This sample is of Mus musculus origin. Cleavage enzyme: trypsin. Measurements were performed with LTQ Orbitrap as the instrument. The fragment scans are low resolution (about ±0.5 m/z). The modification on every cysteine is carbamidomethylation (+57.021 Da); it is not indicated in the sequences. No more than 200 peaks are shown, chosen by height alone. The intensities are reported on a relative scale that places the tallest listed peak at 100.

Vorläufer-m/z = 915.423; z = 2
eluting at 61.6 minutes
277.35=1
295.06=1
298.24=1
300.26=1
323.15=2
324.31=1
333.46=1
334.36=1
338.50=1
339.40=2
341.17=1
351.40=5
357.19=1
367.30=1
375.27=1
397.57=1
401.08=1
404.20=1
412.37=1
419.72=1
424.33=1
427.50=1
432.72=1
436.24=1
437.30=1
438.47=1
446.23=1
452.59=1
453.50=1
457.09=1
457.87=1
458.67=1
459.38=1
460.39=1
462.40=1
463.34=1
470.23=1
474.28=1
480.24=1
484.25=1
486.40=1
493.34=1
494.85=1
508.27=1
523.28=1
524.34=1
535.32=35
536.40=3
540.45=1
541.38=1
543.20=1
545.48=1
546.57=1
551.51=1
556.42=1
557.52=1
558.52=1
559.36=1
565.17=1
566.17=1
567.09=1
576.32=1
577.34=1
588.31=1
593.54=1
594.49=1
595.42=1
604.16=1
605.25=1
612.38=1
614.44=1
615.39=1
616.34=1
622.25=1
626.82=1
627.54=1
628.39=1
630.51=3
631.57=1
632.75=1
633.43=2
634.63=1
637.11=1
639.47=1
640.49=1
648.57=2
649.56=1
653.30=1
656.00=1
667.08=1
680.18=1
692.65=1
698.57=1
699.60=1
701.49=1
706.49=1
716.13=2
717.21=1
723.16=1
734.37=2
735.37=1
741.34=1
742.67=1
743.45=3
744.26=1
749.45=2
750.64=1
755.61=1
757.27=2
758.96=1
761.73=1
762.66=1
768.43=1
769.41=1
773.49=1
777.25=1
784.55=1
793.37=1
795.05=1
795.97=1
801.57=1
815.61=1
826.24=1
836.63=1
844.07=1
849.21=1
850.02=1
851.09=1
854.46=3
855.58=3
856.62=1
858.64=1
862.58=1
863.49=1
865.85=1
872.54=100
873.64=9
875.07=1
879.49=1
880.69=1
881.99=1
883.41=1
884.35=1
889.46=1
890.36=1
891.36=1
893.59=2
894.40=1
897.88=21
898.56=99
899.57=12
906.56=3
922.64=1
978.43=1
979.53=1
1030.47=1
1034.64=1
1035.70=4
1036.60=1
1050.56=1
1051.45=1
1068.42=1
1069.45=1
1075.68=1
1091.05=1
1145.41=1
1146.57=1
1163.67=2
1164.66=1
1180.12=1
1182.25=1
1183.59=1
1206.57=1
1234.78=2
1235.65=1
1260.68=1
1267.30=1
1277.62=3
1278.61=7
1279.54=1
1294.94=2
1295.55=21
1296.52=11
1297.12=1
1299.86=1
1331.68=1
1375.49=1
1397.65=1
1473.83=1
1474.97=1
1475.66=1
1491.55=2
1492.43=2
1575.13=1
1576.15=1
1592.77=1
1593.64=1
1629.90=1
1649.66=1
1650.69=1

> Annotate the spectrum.
339.40 = y3 | 535.32 = y5 | 536.40 = y5 isotope | 630.51 = y6-H2O | 631.57 = y6-H2O isotope | 906.56 = precursor-H2O++ | 1035.70 = y9 | 1036.60 = y9 isotope | 1163.67 = y10 | 1164.66 = y10 isotope | 1234.78 = y11 | 1235.65 = y11 isotope | 1277.62 = b11-H2O | 1278.61 = b11-NH3 | 1279.54 = b11-NH3 isotope | 1295.55 = b11 | 1296.52 = b11 isotope | 1491.55 = b13 | 1492.43 = b13 isotope

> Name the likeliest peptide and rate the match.
DSDDYAQLCNIPVTGR(+6)
P(correct): 0.99
Close rivals: none

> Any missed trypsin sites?
Zero.

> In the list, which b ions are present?
b11 and b13.